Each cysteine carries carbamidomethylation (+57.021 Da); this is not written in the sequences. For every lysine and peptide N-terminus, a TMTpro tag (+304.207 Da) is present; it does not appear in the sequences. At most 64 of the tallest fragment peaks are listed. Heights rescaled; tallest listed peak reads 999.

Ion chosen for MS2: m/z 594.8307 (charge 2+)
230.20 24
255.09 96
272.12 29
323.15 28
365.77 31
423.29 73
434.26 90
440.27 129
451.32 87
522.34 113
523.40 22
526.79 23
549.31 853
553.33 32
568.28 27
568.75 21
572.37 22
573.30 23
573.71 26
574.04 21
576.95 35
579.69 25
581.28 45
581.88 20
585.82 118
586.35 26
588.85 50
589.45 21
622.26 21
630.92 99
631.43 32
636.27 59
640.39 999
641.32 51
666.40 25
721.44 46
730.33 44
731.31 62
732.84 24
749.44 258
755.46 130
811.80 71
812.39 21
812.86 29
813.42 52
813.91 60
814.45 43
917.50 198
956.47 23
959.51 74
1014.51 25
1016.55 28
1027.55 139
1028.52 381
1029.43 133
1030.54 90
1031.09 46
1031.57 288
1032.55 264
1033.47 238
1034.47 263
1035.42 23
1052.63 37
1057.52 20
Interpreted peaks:
640.39 → y_6
549.31 → b_2
749.44 → b_4
917.50 → b_6
755.46 → y_7
440.27 → y_4
585.82 → prec-18^2+
255.09 → y_2-17
434.26 → b_1
423.29 → y_4-17
731.31 → b_4-18
636.27 → b_3
641.32 → y_6 isotope
721.44 → a_4
553.33 → y_5
272.12 → y_2
1014.51 → b_7
Call: EDSIPAPR
Match confidence: 99%
Error: -0.2 ppm | Intensity explained: 50% | Protein match: Oligopeptide transport system permease protein OppB (KY5_5214, A0A291QF49) | Residues: 8-15 | Taxon: Streptomyces formicae

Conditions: Taxonomy: Streptomyces formicae. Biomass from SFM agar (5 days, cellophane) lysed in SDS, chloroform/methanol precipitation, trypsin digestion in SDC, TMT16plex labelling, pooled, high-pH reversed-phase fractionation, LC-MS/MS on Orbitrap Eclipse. Experimental condition: material: whole-cell biomass; medium: SFM agar; time: 5 days growth. Cleavage enzyme: trypsin. Instrument: Orbitrap Eclipse (fragmentation by CID). Fragment m/z values are accurate only to about 0.5.